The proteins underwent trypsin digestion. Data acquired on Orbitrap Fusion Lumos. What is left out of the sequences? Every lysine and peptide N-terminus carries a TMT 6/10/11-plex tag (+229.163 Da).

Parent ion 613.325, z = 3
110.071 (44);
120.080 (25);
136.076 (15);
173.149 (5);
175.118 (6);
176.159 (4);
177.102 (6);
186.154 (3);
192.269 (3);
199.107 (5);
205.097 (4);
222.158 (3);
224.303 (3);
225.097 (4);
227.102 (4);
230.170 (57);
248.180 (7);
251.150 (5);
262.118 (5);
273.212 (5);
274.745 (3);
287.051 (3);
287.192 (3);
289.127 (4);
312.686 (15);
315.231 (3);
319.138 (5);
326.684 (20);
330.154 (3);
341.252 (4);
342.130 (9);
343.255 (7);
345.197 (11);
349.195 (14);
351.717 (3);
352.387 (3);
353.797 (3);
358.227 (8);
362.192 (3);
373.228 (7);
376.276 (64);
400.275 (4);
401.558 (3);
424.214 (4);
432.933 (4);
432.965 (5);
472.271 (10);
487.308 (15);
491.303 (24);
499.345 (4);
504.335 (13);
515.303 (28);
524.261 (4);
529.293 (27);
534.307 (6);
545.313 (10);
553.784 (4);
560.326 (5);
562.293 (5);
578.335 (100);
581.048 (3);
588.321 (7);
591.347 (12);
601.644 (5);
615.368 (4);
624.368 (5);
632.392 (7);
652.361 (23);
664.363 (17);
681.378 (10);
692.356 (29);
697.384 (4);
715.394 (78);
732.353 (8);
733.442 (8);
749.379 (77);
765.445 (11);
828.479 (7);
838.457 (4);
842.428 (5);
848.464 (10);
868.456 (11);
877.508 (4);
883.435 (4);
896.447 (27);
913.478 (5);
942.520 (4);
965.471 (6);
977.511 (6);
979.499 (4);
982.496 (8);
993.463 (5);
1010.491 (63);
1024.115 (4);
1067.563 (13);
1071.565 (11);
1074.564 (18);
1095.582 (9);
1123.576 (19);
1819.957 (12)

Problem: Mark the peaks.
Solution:
| m/z | ion |
|---|---|
| 578.335 | y3 |
| 715.394 | y4 |
| 749.379 | b6 |
| 376.276 | y1 |
| 1010.491 | b8 |
| 230.170 | intact tag |
| 110.071 | H immonium |
| 692.356 | b5 |
| 896.447 | b7 |
| 529.293 | b4 |
| 120.080 | F immonium |
| 491.303 | y2 |
| 1123.576 | b9 |
| 664.363 | a5 |
| 136.076 | Y immonium |
| 349.195 | y4-H2O^2 |
| 868.456 | a7 |
| 472.271 | b3 |
| 1095.582 | a9 |
| 732.353 | b6-NH3 |
| 982.496 | a8 |
| 358.227 | b2 |
| 828.479 | y5 |
| 177.102 | int. GF-CO |
| 993.463 | b8-NH3 |
| 251.150 | int. LH |
| 560.326 | y3-H2O |
| 319.138 | int. GFN |
| 262.118 | int. FN |
| 942.520 | y6 |
| 697.384 | y4-H2O |
| 225.097 | int. HS |
| 205.097 | int. GF |
| 287.192 | b1 |

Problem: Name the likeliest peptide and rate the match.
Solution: {"GANGYGFNLHSDK": "very strong, 99%"}

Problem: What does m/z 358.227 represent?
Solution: m/z 358.227, ion b2, the first 2 residues (GA), charge 1+.

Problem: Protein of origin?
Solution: Na(+)/H(+) exchange regulatory cofactor NHE-RF (NHERF1, A0A8P0SA85), residues 167 to 179 (other genes whose proteins hold it: 1).

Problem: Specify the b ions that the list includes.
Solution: b1, b2, b3, b4, b5, b6, b7, b8 and b9.